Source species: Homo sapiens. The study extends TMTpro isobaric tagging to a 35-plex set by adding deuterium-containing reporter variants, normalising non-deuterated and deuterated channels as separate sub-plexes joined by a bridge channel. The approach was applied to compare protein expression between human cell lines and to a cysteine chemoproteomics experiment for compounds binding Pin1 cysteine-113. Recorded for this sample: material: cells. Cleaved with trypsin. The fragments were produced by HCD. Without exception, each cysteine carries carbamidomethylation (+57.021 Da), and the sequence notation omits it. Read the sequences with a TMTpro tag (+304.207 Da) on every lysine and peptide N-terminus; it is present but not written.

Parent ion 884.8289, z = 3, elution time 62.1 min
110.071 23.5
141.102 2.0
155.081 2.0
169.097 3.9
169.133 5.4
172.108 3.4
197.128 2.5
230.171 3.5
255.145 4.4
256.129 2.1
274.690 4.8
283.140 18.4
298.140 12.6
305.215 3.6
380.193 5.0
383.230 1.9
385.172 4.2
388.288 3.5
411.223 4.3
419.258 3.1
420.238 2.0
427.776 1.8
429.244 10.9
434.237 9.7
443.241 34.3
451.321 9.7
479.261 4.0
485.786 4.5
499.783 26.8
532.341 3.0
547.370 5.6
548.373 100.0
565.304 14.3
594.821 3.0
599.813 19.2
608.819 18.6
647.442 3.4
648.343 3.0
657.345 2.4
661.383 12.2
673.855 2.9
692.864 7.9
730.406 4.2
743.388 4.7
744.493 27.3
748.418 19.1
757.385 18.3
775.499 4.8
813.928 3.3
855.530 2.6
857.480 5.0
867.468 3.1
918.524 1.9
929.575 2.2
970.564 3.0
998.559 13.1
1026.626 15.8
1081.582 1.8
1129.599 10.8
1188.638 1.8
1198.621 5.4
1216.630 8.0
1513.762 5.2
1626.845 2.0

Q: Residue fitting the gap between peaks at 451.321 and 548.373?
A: The gap equals 97.052 and corresponds to proline (P), which has a residue mass of 97.053.

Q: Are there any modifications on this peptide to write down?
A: No, there is none to report.

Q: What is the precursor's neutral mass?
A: 2651.465 Da, the result of (m/z minus 1.00728) times 3.

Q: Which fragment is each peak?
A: 548.373 y2, 443.241 b5^2+, 744.493 y4, 499.783 b6^2+, 110.071 immonium H, 599.813 b8-H2O^2+, 748.418 b4, 608.819 b8^2+, 283.140 internal PGQ, 757.385 b11^2+, 1026.626 y7, 565.304 b7^2+, 998.559 b6, 298.140 internal PAE, 661.383 b3, 1129.599 b7, 434.237 b5-H2O^2+, 451.321 y1, 1216.630 b8, 692.864 b10^2+, 169.133 internal PV-CO, 1198.621 b8-H2O, 1513.762 b11, 380.193 internal PGQP, 274.690 y2^2+, 411.223 internal PAEI, 385.172 internal SPAE, 730.406 b4-H2O, 479.261 internal PGQPV, 169.097 internal PA, 305.215 tag ion, 647.442 y3, 813.928 b12^2+, 867.468 b5-H2O, 419.258 b1, 970.564 a6, 648.343 b9-H2O^2+, 532.341 b2, 855.530 y5-NH3, 197.128 internal PV, 657.345 b9^2+, 929.575 y6, 256.129 internal SPA, 141.102 internal PA-CO, 1626.845 b12, 155.081 internal PG, 1188.638 a8

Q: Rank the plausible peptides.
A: NLESHLMSPAEIPGQPVPK (confidence 0.99)

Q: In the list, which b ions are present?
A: b1, b2, b3, b4, b5, b6, b7, b8, b9, b10, b11 and b12.

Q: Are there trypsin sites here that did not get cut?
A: There are none.